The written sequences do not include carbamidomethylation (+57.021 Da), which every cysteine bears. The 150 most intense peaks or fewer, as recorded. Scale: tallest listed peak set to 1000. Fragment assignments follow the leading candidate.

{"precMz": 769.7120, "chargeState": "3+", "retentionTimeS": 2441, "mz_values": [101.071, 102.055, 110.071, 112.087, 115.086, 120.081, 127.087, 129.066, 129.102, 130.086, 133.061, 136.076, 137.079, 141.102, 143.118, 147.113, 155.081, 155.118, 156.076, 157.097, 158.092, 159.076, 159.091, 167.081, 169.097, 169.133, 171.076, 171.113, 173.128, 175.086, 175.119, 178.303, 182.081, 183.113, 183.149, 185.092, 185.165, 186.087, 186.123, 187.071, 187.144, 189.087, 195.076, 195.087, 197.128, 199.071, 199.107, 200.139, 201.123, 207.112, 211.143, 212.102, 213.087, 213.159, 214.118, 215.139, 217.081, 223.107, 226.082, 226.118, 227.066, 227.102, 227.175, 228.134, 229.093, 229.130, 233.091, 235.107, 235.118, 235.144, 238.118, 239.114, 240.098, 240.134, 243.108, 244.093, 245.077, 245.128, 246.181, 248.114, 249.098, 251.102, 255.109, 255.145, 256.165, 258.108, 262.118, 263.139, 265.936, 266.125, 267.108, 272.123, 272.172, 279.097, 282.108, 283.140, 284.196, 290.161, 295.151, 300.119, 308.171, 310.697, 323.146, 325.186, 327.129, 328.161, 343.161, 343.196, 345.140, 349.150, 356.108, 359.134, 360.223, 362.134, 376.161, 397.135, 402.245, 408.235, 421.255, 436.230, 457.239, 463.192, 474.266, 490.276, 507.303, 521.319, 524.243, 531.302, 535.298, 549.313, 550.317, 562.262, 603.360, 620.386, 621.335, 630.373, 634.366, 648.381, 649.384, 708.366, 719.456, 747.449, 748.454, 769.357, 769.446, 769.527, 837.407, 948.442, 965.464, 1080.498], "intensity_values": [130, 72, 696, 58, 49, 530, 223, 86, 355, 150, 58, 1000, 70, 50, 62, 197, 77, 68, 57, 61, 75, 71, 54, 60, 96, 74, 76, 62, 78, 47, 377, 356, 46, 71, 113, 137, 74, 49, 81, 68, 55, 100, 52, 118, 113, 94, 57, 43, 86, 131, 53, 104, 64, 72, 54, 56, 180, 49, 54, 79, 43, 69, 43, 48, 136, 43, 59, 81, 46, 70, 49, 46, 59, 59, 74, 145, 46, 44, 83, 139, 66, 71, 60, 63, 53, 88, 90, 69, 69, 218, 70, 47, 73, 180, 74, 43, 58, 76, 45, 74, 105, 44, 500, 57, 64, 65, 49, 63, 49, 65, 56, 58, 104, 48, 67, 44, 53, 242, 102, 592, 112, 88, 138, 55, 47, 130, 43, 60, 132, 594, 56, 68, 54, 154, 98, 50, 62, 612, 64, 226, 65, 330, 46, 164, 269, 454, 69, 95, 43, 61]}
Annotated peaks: imm(Y) (136.076); imm(H) (110.071); b7 (648.381); b6 (549.313); b5 (436.230); imm(F) (120.081); b4 (323.146); y1-H2O (129.102); b8 (747.449); a5 (408.235); y6 (708.366); b3 (266.125); y1 (147.113); int DT (217.081); int YD (279.097); a7 (620.386); y1-NH3 (130.086); int DQ (244.093); b3-H2O (248.114); y4 (474.266); int NN (229.093); int SF-CO (207.112); a2 (101.071); a6 (521.319); int HG (195.087); y4-NH3 (457.239); int HGI (308.171); y3 (360.223); int HGII (421.255); int DT-CO (189.087); y5 (621.335); y8-NH3 (948.442); int DT-H2O (199.071); int FN (262.118); int QE (258.108); int SFNN (463.192); b2 (129.066); y2 (246.181); int SF (235.107); int NV-CO (186.123); int IV-CO (185.165); int IV (213.159); imm(E) (102.055); int YD-CO (251.102); int VY-CO (235.144); imm(Y) M+1 (137.079); y7 (837.407); int VY (263.139); int FNN (376.161); a8 (719.456); int NNV (328.161); int SFN (349.150); int TDQ-H2O (327.129); b7 M+1 (649.384); y3-NH3 (343.196); int GI (171.113); int GI-CO (143.118); y9 (1080.498); b6-H2O (531.302); int QE-H2O (240.098); int GII (284.196); b6 M+1 (550.317); int NV (214.118); b7-H2O (630.373); int TDQ (345.140); b8 M+1 (748.454); a4 (295.151); y8 (965.464); int II (227.175)
Proposed peptide: GAHGIIVVYDTTDQESFNNVK, 99%
Theoretical neutral mass: 2306.1179 Da | Precursor error: -1.6 ppm | Intensity explained: 63% | Backbone bonds with an ion: 16 of 20 | Measured neutral mass: 2306.114 Da

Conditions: Species: Scylla paramamosain. The peptides result from digestion with trypsin. Which instrument and fragmentation? Orbitrap Fusion Lumos and HCD.